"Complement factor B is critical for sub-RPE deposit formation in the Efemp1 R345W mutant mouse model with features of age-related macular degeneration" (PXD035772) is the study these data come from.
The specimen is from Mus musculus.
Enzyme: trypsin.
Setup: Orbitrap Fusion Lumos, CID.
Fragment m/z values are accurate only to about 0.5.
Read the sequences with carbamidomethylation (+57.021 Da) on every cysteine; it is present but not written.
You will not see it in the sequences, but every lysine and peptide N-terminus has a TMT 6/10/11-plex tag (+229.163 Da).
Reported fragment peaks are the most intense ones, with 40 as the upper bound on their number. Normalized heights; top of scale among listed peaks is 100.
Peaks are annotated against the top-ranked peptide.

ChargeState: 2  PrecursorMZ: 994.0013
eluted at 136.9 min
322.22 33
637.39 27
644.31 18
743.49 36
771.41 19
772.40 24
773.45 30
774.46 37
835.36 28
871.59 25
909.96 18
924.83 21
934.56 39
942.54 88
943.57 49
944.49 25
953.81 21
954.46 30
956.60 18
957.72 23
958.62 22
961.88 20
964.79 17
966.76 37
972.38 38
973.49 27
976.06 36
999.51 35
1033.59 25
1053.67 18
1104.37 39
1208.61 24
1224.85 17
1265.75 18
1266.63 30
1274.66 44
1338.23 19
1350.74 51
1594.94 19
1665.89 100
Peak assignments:
  322.22 y2
  637.39 y5
  954.46 y8
  1053.67 y9
  1594.94 y14
  835.36 b5
  934.56 b6
  1033.59 b7
  1350.74 b10
  1665.89 b13
Assignment: YAQNEVVTTDSLDFR (0.85)
Calculated monoisotopic mass: 1985.9897 Da; Precursor error: -0.8 ppm; Intensity explained: 30%; Precursor neutral mass: 1985.988 Da; Order not fixed by the main ion series: A2-E5, T8-D10, S11-D13, F14-R15